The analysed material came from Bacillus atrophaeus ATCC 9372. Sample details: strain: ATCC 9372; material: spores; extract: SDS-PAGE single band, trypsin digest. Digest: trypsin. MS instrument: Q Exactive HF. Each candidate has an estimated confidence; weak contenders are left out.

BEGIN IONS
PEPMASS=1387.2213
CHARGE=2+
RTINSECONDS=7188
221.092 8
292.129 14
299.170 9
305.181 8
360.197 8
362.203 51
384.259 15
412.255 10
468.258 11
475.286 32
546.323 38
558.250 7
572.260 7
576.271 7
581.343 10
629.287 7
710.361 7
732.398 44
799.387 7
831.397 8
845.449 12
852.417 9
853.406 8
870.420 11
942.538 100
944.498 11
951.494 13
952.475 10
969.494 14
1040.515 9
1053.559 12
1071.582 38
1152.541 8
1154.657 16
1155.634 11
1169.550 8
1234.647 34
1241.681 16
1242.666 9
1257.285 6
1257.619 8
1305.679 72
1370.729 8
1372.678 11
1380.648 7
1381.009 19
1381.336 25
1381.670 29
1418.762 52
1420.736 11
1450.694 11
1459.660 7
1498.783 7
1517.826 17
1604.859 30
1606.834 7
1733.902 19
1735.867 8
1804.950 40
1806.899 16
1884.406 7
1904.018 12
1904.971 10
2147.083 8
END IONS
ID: GLAGLSQDQVAESVIAYEPIWAIGTGK [99%]
PTMs: none | Elemental formula: C125H197N31O40 | Share of listed intensity explained: 66% | Protein match: Triosephosphate isomerase (tpiA, A0ABM5M187) | Protein positions: 150-176 | Protein's organism: Bacillus atrophaeus | Order taken from the database: G1-G4, S6-Q7, D8-Q9, P19-I20, T25-K27
Identified fragments: 299.170: b(4) | 305.181: y(3) | 362.203: y(4) | 384.259: a(5) | 412.255: b(5) | 468.258: int. PIWA | 475.286: y(5) | 546.323: y(6) | 581.343: int. PIWAI | 732.398: y(7) | 852.417: b(9)-H2O | 853.406: b(9)-NH3 | 870.420: b(9) | 942.538: y(9) | 951.494: b(10)-H2O | 952.475: b(10)-NH3 | 969.494: b(10) | 1053.559: y(10)-H2O | 1071.582: y(10) | 1152.541: b(12)-NH3 | 1234.647: y(11) | 1305.679: y(12) | 1418.762: y(13) | 1517.826: y(14) | 1604.859: y(15) | 1733.902: y(16) | 1804.950: y(17) | 1904.018: y(18) | 2147.083: y(20)